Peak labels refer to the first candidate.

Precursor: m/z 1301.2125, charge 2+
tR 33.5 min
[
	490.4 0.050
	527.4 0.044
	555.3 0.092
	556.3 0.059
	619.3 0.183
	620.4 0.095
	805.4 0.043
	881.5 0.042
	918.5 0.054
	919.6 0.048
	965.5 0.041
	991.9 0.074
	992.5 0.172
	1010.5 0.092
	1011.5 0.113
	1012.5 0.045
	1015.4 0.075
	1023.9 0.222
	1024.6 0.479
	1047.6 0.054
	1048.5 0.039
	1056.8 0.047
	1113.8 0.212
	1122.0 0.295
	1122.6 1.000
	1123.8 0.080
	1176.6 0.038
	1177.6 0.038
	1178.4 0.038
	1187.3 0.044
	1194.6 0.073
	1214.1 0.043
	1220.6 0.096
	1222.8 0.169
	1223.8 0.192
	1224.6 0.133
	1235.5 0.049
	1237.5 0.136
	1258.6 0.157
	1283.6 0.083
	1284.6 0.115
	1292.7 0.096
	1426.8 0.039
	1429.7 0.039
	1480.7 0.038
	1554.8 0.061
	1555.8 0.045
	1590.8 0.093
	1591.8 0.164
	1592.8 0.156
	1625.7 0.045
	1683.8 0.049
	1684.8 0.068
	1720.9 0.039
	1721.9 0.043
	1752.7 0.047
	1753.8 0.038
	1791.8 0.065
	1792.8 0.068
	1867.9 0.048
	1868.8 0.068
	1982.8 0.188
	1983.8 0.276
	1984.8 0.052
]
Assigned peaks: 490.4 (y2), 527.4 (a3), 555.3 (b3), 619.3 (y3), 620.4 (y3 13C), 805.4 (y5), 881.5 (b7), 918.5 (y6), 992.5 (b8-H2O), 1010.5 (b8), 1023.9 (y15++), 1047.6 (y7), 1048.5 (y7 13C), 1122.0 (y17++), 1176.6 (y8), 1590.8 (y10)
Sequences that fit:
1. [+229.1629]-EPVPSAAEGK[+229.1629]EELADENK[+229.1629] at M+1 (confidence 99%)
Monoisotopic mass: 2599.3950 Da
Matched intensity: 23%
Bond coverage: 10 of 17
From protein: Caveolae-associated protein 2 (Cavin2, Q63918)
Species: Mus musculus
Precursor neutral mass: 2600.410 Da (M+1 peak)
Residues whose order the peaks leave open: P2-V3, P4-A7, G9-K10, A14-D15, N17-K18

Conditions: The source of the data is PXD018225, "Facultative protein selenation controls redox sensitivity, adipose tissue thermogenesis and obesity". Organism: Mus musculus. The peptides come from proteins digested with trypsin. Spectra were acquired by CID fragmentation; the instrument was LTQ Orbitrap Velos. Fragments were measured at unit resolution, so match them within 0.5 m/z.